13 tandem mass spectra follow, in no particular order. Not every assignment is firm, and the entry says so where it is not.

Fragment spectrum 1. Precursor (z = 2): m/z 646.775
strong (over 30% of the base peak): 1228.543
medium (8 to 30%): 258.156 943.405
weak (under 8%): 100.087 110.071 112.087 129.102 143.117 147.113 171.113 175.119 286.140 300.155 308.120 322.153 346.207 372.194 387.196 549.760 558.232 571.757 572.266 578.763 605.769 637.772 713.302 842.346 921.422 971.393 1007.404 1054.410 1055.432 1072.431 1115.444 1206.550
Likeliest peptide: LGDLYEEEM[+15.9949]R and a sodium ion in place of a proton (+21.982 Da), position not fixed by the fragments
Confidence in the match: 90%
Marked peaks: imm(R-NH3) at 112.087, a2 at 143.117, b2 at 171.113, y1 at 175.119, y2-CH4SO at 258.156, b3 at 286.140, y2 at 322.153, y3-CH4SO at 387.196, parent-H2O^2+ at 637.772, b6 at 713.302, b7 at 842.346, y7-CH4SO at 943.405, b8 at 971.393, y7 at 1007.404

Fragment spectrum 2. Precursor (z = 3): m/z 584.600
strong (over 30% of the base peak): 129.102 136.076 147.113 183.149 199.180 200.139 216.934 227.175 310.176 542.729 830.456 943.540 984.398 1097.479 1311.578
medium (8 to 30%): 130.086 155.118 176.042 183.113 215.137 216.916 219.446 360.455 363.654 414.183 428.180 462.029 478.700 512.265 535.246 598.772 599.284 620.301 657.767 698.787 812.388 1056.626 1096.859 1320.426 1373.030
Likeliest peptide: NLPIYSEEIVDMYK, carrying a calcium ion in place of two protons (+37.947 Da) at an undetermined site
Confidence in the match: 40%
Marked peaks: y1-H2O at 129.102, y1-NH3 at 130.086, imm(Y) at 136.076, y1 at 147.113, a2 at 200.139, y2 at 310.176, y10^2+ at 657.767, b8 at 984.398, b9 at 1097.479, b11 at 1311.578

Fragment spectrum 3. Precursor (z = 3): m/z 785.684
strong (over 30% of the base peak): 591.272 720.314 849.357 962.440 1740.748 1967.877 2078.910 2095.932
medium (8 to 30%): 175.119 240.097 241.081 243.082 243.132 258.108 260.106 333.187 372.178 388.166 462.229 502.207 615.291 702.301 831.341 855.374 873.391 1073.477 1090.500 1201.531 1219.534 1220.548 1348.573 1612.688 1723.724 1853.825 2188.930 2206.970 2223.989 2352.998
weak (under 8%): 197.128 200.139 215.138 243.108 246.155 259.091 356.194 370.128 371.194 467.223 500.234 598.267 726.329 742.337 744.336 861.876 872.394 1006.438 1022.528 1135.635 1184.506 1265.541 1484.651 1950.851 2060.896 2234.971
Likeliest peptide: MQQNIQELEEQLEEEESAR and a sodium ion in place of a proton (+21.982 Da), position not fixed by the fragments
Confidence in the match: 90%
Marked peaks: y1 at 175.119, int(EL-CO) at 215.138, int(QE-H2O) at 240.097, int(EE-H2O) at 241.081, b2-NH3 at 243.082, int(QN) at 243.108, int(EL) at 243.132, y2 at 246.155, int(QE) at 258.108, int(EE) at 259.091, b2 at 260.106, y3 at 333.187, int(QNI) at 356.194, int(IQE) at 371.194, int(LEE) at 372.178, b3 at 388.166, y4 at 462.229, int(EQLE) at 500.234, b4 at 502.207, y5 at 591.272, b5-NH3 at 598.267, b5 at 615.291, y6-H2O at 702.301, y6 at 720.314, b6-NH3 at 726.329, y7-H2O at 831.341, y7 at 849.357, y14-H2O^2+ at 861.876, b7 at 872.394, y8 at 962.440, y9-NH3 at 1073.477, y9 at 1090.500, y10-H2O at 1201.531, y10 at 1219.534, b10 at 1265.541, y13 at 1612.688, y14-NH3 at 1723.724, y14 at 1740.748, y15 at 1853.825, y16-NH3 at 1950.851, y16 at 1967.877, y17-NH3 at 2078.910, y17 at 2095.932, y18-NH3 at 2206.970, y18 at 2223.989

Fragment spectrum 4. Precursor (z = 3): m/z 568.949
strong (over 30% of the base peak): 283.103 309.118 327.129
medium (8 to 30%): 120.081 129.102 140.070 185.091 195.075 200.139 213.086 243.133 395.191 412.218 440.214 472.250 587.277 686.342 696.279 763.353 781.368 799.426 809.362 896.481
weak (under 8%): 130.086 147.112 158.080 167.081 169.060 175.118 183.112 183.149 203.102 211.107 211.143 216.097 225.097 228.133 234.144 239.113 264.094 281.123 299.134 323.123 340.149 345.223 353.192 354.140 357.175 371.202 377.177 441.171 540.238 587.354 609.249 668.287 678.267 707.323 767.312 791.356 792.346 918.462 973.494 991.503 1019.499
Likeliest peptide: ETNLESLPLVDTHSK with a sodium ion in place of a proton (+21.982 Da) (unlocalised)
Confidence in the match: 90%
Marked peaks: y1-H2O at 129.102, y1-NH3 at 130.086, y1 at 147.112, int(LP-CO) at 183.149, int(NL-CO) at 200.139, a2 at 203.102, int(LP) at 211.143, b2-H2O at 213.086, int(TN) at 216.097, int(HS) at 225.097, int(NL) at 228.133, y2 at 234.144, int(TH) at 239.113, b3-H2O at 327.129, y3-H2O at 353.192, int(DTH) at 354.140, y3 at 371.202, b4-H2O at 440.214, int(DTHS) at 441.171, y4 at 472.250, y5 at 587.277, b5 at 609.249, a6 at 668.287, b6-H2O at 678.267, y6 at 686.342, b6 at 696.279, a7 at 781.368, b7-H2O at 791.356, y7 at 799.426, b7 at 809.362, y8 at 896.481, a9 at 991.503, b9 at 1019.499

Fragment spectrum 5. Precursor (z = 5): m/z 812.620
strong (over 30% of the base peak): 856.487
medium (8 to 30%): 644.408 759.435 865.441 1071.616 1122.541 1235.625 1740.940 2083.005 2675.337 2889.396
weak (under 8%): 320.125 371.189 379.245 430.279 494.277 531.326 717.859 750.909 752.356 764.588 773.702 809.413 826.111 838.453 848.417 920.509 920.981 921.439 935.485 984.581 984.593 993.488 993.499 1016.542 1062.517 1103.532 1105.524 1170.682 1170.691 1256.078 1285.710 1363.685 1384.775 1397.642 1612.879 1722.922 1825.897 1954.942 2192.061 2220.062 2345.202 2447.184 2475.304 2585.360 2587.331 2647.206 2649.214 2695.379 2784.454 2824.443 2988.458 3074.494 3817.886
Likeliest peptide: no peptide assigned

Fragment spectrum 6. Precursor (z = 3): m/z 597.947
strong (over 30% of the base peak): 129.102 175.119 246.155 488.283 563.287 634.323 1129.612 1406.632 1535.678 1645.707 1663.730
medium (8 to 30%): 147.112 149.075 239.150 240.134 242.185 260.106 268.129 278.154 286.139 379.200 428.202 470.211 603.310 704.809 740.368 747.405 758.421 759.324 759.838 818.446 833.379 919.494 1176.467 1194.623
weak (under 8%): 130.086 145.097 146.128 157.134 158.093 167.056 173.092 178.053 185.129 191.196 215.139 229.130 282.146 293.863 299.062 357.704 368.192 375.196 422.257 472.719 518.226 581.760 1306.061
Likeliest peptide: KQELEEIC[+57.0215]HDLEAR with a sodium ion in place of a proton (+21.982 Da); the site is not settled
Confidence in the match: 90%
Marked peaks: y1-NH3 at 158.093, y1 at 175.119, y2-NH3 at 229.130, b2-H2O at 239.150, b2-NH3 at 240.134, y2 at 246.155, b3-H2O at 368.192, y3 at 375.196, y4 at 488.283, b8-NH3^2+ at 518.226, y5 at 603.310, y6 at 740.368, y11 at 1406.632, y12 at 1535.678, y13 at 1663.730

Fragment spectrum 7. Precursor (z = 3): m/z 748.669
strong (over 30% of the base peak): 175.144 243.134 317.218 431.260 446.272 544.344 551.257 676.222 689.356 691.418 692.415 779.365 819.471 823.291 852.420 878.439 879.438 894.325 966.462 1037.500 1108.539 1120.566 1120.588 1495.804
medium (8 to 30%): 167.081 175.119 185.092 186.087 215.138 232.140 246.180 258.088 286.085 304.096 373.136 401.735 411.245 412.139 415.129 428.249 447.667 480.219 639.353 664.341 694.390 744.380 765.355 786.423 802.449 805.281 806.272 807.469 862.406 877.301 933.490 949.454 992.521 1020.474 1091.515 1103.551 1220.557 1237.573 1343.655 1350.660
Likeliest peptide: [+43.0058]-EMEENFALEAANYQDTIGR
Confidence in the match: 50%
Marked peaks: y1 at 175.119, y2 at 232.140, b2-H2O at 286.085, b2 at 304.096, int(EEN) at 373.136, b3-H2O at 415.129, y4 at 446.272, b5 at 676.222, y6 at 689.356, b6-H2O at 805.281, b6-NH3 at 806.272, b6 at 823.291, y7 at 852.420, b7-NH3 at 877.301, b7 at 894.325, y8 at 966.462, y9-NH3 at 1020.474, y9 at 1037.500, y10-NH3 at 1091.515, y10 at 1108.539, y11-NH3 at 1220.557, y11 at 1237.573, y12 at 1350.660

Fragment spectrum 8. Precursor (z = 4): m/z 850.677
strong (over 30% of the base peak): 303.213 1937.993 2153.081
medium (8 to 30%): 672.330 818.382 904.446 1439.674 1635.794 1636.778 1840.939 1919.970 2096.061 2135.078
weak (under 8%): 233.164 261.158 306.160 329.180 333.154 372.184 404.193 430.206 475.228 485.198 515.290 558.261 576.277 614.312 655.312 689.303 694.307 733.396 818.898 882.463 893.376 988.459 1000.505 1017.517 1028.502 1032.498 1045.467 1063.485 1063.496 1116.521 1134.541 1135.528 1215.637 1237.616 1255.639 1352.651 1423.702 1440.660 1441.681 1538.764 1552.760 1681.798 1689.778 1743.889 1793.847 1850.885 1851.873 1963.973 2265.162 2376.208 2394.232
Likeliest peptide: FGQAATMEGIGAIGGTPPAFNRPAPGAEFAPN[+0.9840]KR
Confidence in the match: 98%
Marked peaks: y2 at 303.213, int(IGGT) at 329.180, b3 at 333.154, int(QAAT) at 372.184, b4 at 404.193, int(PAFN) at 430.206, b5 at 475.228, y4 at 515.290, b6-H2O at 558.261, b6 at 576.277, y17^3+ at 614.312, b7-H2O at 689.303, y6 at 733.396, b9 at 893.376, b10-H2O at 988.459, b11-H2O at 1045.467, b11 at 1063.485, y12 at 1255.639, y16 at 1743.889, y17 at 1840.939, y18-H2O at 1919.970, y18 at 1937.993, y20 at 2096.061, y21-H2O at 2135.078, y21 at 2153.081, y24-H2O at 2376.208, y24 at 2394.232

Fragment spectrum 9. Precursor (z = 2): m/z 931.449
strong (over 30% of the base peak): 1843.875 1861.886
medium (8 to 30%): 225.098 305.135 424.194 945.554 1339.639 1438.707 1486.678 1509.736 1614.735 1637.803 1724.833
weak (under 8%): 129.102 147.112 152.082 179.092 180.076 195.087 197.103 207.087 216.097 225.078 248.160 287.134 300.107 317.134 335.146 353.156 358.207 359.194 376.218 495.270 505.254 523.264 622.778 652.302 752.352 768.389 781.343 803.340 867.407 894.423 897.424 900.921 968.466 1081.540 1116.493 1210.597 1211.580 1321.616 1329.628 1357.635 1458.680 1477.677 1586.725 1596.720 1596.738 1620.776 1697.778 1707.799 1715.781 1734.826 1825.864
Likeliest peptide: no reliable match

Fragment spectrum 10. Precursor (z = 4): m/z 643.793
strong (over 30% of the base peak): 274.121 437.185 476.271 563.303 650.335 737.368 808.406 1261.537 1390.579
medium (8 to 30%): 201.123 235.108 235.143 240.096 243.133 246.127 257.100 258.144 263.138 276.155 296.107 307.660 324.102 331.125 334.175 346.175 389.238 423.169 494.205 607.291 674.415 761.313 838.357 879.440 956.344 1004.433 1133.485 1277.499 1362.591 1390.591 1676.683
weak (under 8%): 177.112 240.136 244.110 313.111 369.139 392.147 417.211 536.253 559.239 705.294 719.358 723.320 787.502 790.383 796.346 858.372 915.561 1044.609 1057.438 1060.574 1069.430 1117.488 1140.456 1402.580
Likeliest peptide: LC[+57.0215]YVALDFEQEMATAASSSSLEK + a sodium ion in place of a proton (+21.982 Da) (site open)
Confidence in the match: 90%
Marked peaks: int(SL) at 201.123, int(YV-CO) at 235.143, int(LE) at 243.133, a2 at 246.127, y2-H2O at 258.144, int(YV) at 263.138, b2 at 274.121, y2 at 276.155, int(C[+57.0215]Y-CO) at 296.107, int(C[+57.0215]Y) at 324.102, int(YVA) at 334.175, y3 at 389.238, int(C[+57.0215]YV) at 423.169, b3 at 437.185, y4 at 476.271, int(C[+57.0215]YVA) at 494.205, b4 at 536.253, y5 at 563.303, b5 at 607.291, y6 at 650.335, y7-H2O at 719.358, y7 at 737.368, y8 at 808.406, y9 at 879.440, b9 at 1133.485, b10 at 1261.537, a11 at 1362.591, b11 at 1390.591, b14-NH3 at 1676.683

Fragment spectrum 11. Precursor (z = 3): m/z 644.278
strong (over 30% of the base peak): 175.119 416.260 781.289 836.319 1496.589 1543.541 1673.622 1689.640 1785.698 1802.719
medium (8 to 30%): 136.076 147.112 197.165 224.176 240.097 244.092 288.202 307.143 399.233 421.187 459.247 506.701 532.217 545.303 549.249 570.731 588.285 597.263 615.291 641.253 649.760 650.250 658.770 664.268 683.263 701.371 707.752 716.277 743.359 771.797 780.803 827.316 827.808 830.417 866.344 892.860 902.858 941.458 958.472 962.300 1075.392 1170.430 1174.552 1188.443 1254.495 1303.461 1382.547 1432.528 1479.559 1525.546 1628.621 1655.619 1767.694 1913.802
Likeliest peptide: KLEEDQIIMEDQNC[+57.0215]K + a calcium ion in place of two protons (+37.947 Da) (site open)
Confidence in the match: 90%
Marked peaks: y1 at 147.112, b2-H2O at 224.176, int(DQ) at 244.092, y2 at 307.143, y3 at 421.187, y4-NH3 at 532.217, y4 at 549.249, b5 at 615.291, y10-H2O^2+ at 649.760, y10-NH3^2+ at 650.250, y10^2+ at 658.770, y5 at 664.268, y11^2+ at 716.277, b6 at 743.359, y12-H2O^2+ at 771.797, y12^2+ at 780.803, y13-H2O^2+ at 836.319, b14^2+ at 892.860, y7 at 962.300, y8 at 1075.392, y12-NH3 at 1543.541, y13 at 1689.640, b14-NH3 at 1767.694, y14-NH3 at 1785.698, y14 at 1802.719

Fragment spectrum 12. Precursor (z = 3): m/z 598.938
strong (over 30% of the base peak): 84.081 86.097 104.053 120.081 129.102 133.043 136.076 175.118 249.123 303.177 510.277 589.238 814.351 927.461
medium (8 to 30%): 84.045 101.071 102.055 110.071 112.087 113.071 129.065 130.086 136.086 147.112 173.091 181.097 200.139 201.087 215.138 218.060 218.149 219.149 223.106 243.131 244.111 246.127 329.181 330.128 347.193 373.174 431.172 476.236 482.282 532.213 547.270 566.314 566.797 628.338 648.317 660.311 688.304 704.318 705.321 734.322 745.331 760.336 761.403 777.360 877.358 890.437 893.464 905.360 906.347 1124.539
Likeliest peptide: K[+27.9949]MEDGVGC[+57.0215]LETAEEAK
Confidence in the match: 55%
Not ruled out: [+27.9949]-KMEDGVGC[+57.0215]LETAEEAK (prob. 20%)
Same sequence; the site is what is uncertain.
Marked peaks (best match): imm(E-H2O) at 84.045, imm(K-NH3) at 84.081, imm(L/I) at 86.097, imm(E) at 102.055, imm(M) at 104.053, a1 at 129.102, y1-NH3 at 130.086, imm(C(cam)) at 133.043, y1 at 147.112, y2-H2O at 200.139, y2 at 218.149, y3-H2O at 329.181, int(AEE) at 330.128, y3 at 347.193, y4 at 476.236, b4 at 532.213, y5 at 547.270, b5 at 589.238, y6 at 648.317, b6 at 688.304, b7 at 745.331, y7-NH3 at 760.336, y7 at 777.360, a8 at 877.358, y8 at 890.437, b8 at 905.360

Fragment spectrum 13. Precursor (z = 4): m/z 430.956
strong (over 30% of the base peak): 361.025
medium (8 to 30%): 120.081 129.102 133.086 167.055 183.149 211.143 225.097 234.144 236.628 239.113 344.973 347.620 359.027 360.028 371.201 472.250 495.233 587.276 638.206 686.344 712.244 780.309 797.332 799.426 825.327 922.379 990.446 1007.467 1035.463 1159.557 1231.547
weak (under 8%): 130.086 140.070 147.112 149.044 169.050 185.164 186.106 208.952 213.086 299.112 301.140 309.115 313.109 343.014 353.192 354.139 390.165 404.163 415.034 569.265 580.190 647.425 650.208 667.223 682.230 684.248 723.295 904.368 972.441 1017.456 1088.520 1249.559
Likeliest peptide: ETNLESLPLVDTHSK, carrying a calcium ion in place of two protons (+37.947 Da) at an undetermined site
Confidence in the match: 90%
Marked peaks: y1-H2O at 129.102, y1-NH3 at 130.086, y1 at 147.112, y3^2+ at 186.106, b2-H2O at 213.086, y2 at 234.144, y4^2+ at 236.628, y3-H2O at 353.192, int(DTH) at 354.139, y3 at 371.201, y4 at 472.250, y5-H2O at 569.265, y5 at 587.276, a6 at 684.248, y6 at 686.344, b6 at 712.244, a7 at 797.332, y7 at 799.426, b7 at 825.327, b8-H2O at 904.368, b8 at 922.379, a9 at 1007.467, b9-H2O at 1017.456, b9 at 1035.463, b11-H2O at 1231.547, b11 at 1249.559

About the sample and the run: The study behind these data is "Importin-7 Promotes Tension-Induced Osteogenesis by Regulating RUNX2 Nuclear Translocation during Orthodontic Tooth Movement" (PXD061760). Origin (species): Rattus norvegicus. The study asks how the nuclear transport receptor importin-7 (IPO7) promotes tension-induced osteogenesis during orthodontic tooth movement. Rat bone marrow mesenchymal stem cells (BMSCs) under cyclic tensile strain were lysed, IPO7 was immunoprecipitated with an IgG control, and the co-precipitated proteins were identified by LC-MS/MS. The proteins had been digested by trypsin. The data come from Q Exactive. The software merged each recognised isotope cluster into one peak at charge 1.